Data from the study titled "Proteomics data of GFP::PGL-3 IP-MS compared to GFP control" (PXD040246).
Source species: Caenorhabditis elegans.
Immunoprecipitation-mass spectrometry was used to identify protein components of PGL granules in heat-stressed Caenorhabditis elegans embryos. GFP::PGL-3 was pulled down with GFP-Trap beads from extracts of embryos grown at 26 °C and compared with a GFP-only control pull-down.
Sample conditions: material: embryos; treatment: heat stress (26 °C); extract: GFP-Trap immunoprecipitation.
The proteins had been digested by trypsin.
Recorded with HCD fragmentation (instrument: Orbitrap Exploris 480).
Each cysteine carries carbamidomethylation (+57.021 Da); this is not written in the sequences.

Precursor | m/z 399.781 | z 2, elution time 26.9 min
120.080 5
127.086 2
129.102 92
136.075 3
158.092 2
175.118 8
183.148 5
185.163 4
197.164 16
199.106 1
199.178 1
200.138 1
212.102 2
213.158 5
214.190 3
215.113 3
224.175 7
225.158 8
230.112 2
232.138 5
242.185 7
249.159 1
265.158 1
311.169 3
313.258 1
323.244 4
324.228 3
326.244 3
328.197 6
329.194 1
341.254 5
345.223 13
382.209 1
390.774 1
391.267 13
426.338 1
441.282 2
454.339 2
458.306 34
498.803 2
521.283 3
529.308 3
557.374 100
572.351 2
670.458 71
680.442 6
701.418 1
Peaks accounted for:
| m/z | ion |
|---|---|
| 175.118 | y1 |
| 232.138 | y2 |
| 345.223 | y3 |
| 458.306 | y4 |
| 557.374 | y5 |
| 670.458 | y6 |
| 242.185 | b2 |
| 341.254 | b3 |
| 454.339 | b4 |
| 158.092 | y1-NH3 |
| 215.113 | y2-NH3 |
| 328.197 | y3-NH3 |
| 441.282 | y4-NH3 |
| 224.175 | b2-H2O |
| 225.158 | b2-NH3 |
| 323.244 | b3-H2O |
| 324.228 | b3-NH3 |
| 214.190 | a2 |
| 313.258 | a3 |
| 390.774 | parent-H2O++ |
| 391.267 | parent-NH3++ |
| 185.163 | internal LV-CO |
| 213.158 | internal LV |
| 326.244 | internal LVI |
Proposed peptide: KLVILGR (prob. 99%)
Modifications: none | Theoretical neutral mass: 797.5487 Da | Intensity explained: 67% | Cleavages seen: 6 of 6 | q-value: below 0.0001 | Taxon: Caenorhabditis elegans | Stretches of unproven order: none